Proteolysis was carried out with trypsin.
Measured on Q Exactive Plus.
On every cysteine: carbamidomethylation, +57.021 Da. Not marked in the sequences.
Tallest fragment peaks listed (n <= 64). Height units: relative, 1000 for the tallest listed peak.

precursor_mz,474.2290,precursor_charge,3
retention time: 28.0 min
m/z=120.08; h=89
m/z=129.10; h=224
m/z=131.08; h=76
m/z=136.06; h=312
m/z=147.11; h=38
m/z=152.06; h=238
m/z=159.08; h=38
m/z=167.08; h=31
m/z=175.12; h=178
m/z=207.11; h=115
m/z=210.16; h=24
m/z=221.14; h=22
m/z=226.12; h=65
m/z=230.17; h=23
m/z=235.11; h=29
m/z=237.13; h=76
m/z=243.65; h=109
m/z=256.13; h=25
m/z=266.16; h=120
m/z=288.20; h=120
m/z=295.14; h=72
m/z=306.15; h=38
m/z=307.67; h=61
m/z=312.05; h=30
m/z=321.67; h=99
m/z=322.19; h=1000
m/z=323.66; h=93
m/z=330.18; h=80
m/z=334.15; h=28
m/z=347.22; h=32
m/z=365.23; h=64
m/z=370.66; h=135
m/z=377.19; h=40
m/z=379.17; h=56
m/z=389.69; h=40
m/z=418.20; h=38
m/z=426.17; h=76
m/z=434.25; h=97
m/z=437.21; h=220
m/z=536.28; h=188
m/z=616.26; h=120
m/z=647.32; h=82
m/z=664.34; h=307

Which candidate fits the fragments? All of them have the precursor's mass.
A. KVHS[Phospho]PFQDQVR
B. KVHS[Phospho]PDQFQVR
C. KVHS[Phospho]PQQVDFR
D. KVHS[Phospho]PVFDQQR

C, sequence KVHS[Phospho]PQQVDFR.

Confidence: 99%
Identified fragments: F immonium (120.08), y1 (175.12), b2-H2O (210.16), internal PQ (226.12), internal VH (237.13), b5-H3PO4^2 (266.16), y2 (322.19), b6-H3PO4^2 (330.18), b3-H2O (347.22), b3 (365.23), b6-NH3^2 (370.66), b6^2 (379.17), b4-H3PO4 (434.25), y3 (437.21), y4 (536.28), y5-NH3 (647.32), y5 (664.34)